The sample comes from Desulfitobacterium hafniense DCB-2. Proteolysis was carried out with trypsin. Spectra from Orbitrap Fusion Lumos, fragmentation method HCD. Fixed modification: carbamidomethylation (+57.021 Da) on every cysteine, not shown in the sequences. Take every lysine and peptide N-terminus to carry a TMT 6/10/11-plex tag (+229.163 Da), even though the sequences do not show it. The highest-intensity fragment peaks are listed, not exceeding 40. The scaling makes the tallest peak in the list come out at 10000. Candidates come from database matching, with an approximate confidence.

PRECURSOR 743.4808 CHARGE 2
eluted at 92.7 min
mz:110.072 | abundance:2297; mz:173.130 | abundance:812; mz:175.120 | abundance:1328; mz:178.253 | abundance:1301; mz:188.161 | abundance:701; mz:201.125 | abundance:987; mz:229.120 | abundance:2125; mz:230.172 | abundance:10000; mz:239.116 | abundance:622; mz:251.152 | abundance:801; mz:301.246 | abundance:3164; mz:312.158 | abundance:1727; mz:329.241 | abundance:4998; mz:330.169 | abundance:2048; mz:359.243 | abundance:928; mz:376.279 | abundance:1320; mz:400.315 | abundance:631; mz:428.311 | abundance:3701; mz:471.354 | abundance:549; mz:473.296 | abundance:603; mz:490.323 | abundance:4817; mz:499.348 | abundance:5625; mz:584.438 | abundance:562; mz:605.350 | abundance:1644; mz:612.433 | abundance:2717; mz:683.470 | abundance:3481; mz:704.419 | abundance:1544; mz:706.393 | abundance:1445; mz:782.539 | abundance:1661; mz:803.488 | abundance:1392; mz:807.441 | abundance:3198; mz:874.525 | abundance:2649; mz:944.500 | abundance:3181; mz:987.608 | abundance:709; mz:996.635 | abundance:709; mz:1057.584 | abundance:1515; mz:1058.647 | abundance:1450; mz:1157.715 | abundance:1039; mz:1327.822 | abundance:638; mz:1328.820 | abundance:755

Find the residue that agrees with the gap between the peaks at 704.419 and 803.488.
For a gap of 99.069, the match is valine (V), with residue mass 99.068.

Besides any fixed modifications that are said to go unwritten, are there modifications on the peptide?
The answer is no.

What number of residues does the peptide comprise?
10 amino acid residues.

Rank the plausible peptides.
VVAIAVVDNK
Confidence: near certain

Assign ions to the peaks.
ion	m/z
cleaved tag	230.172
a(1)	301.246
b(1)	329.241
y(1)	376.279
a(2)	400.315
b(2)	428.311
a(3)	471.354
y(2)-NH3	473.296
y(2)	490.323
b(3)	499.348
a(4)	584.438
y(3)	605.350
b(4)	612.433
b(5)	683.470
y(4)	704.419
b(6)	782.539
y(5)	803.488
y(6)	874.525
y(7)	987.608
b(8)	996.635
y(8)	1058.647
y(9)	1157.715

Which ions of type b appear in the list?
b1, b2, b3, b4, b5, b6 and b8.